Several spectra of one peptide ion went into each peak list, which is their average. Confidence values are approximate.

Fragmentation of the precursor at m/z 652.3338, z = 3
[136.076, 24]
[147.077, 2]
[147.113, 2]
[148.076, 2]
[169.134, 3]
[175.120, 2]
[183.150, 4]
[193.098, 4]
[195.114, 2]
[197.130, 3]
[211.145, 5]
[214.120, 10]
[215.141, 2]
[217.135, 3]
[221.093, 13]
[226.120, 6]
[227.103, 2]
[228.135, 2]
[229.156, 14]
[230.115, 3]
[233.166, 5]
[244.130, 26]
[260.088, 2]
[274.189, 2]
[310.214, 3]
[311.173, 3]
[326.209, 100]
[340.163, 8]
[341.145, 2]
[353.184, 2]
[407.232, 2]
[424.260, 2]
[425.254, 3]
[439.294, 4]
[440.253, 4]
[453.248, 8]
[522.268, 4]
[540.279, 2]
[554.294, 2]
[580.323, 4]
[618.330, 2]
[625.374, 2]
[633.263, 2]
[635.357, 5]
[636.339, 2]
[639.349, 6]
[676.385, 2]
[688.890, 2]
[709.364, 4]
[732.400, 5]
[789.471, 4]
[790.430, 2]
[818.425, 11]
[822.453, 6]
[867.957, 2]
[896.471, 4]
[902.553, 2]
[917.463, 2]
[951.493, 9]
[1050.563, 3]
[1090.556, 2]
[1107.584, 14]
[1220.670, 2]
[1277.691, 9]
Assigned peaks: immonium Y = 136.076, y2-17^2 = 147.077, y1 = 147.113, a2 = 193.098, internal GVG = 214.120, b2 = 221.093, internal SVG-18 = 226.120, internal GLG = 228.135, internal SVG = 244.130, internal GDS = 260.088, y9^2 = 554.294, y4 = 580.323, y11^2 = 639.349, y12^2 = 688.890, y5 = 709.364, y13^2 = 732.400, y15^2 = 818.425, y6 = 822.453, y16^2 = 867.957, y17^2 = 896.471, y7 = 951.493, y8 = 1050.563, y9-17 = 1090.556, y9 = 1107.584, y10 = 1220.670, y11 = 1277.691
Assignment: YGVGDSVGLGVELENRYK (0.99)
Modifications: none
Chemical formula: C86H135N23O29
Backbone bonds with an ion: 14 of 17
Taxon: Escherichia coli
Stretches of unproven order: G4-D5, N15-Y17

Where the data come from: Sample organism: Escherichia coli. Peptide fragmentation: HCD.